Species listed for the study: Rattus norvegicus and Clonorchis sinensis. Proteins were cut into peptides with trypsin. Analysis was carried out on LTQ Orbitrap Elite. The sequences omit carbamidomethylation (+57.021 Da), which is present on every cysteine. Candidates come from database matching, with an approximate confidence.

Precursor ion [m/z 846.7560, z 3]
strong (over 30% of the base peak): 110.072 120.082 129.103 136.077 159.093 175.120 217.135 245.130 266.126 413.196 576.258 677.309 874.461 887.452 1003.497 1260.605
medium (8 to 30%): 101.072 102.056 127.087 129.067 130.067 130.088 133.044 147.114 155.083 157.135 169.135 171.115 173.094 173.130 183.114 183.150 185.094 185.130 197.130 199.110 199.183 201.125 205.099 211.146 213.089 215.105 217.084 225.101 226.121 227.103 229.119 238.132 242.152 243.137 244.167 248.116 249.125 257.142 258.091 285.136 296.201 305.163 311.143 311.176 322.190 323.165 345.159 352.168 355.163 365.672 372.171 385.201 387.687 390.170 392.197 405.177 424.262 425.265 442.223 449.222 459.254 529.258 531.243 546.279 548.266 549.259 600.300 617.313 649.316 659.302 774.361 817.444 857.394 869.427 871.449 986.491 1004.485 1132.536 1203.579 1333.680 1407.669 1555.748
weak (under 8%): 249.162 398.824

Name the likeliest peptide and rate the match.
GAHFYTPLPFFGAEEGSLASHFR, 99%

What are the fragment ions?
217.135 is internal PF-CO; 266.126 is b3; 120.082 is imm F; 245.130 is internal PF; 175.120 is y1; 110.072 is imm H; 136.077 is imm Y; 874.461 is y8; 677.309 is b6; 1260.605 is y12; 413.196 is b4; 1003.497 is y9; 887.452 is b8; 576.258 is b5; 1132.536 is y10; 617.313 is y5; 248.116 is b3-H2O; 285.136 is internal HF; 1407.669 is y13; 659.302 is b6-H2O; 183.150 is internal PL-CO; 211.146 is internal PL; 387.687 is b7 2+; 817.444 is y7; 205.099 is internal FG; 322.190 is y2; 385.201 is a4; 442.223 is y3-NH3; 157.135 is internal LA-CO; 546.279 is y4; 1203.579 is y11; 529.258 is y4-NH3; 257.142 is internal HF-CO; 102.056 is imm E; 101.072 is a2; 774.361 is b7; 986.491 is y9-NH3; 352.168 is internal FFG; 183.114 is internal SL-H2O; 185.130 is internal LA; 201.125 is internal SL; 171.115 is internal TP-CO; 199.110 is internal TP; 372.171 is internal SHF; 225.101 is internal SH; 449.222 is internal PFFG; 392.197 is internal PFF; 173.130 is internal SL-CO; 129.067 is b2; 459.254 is y3; 548.266 is a5; 600.300 is y5-NH3; 405.177 is internal FGAE; 305.163 is y2-NH3; 238.132 is a3; 649.316 is a6; 869.427 is b8-H2O; 311.143 is internal FY